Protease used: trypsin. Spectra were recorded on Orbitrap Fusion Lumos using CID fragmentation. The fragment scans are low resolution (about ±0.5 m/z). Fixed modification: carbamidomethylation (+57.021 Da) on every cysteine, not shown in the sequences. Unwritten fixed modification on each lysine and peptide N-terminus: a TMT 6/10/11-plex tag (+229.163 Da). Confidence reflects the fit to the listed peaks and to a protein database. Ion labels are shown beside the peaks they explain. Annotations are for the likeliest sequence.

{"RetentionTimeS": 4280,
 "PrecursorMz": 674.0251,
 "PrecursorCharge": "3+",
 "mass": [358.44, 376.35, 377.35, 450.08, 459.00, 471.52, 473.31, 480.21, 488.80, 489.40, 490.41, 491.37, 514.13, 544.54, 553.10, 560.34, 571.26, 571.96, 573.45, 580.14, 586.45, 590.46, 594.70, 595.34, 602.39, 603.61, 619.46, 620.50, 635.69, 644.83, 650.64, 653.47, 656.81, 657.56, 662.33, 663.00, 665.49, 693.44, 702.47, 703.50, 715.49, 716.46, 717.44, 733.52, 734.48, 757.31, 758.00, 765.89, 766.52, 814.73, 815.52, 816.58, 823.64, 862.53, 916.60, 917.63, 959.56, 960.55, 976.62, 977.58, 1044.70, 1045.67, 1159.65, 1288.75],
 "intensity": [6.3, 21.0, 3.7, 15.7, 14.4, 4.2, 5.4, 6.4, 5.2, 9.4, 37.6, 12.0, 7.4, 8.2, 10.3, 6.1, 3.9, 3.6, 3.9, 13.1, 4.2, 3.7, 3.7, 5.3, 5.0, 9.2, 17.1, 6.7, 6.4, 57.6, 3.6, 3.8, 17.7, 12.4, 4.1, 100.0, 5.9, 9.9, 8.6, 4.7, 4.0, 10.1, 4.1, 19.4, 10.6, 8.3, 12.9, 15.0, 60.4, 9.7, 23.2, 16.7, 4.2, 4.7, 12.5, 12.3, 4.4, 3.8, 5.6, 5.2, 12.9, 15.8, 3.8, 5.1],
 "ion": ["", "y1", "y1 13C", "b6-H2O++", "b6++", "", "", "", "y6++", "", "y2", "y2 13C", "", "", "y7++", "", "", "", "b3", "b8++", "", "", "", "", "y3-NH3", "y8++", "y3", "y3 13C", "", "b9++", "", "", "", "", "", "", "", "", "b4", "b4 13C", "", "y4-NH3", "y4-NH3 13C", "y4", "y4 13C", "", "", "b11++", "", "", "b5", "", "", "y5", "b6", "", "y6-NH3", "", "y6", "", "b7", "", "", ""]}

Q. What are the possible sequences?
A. LTEELTQNENENK (secure)

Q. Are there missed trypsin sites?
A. No.

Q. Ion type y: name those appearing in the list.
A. y1, y2, y3, y4, y5, y6, y7 and y8.

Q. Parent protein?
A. Centrosomal protein of 128 kDa (CEP128, Q6ZU80), residues 764 to 776.

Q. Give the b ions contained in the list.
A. b3, b4, b5, b6, b7, b8, b9 and b11.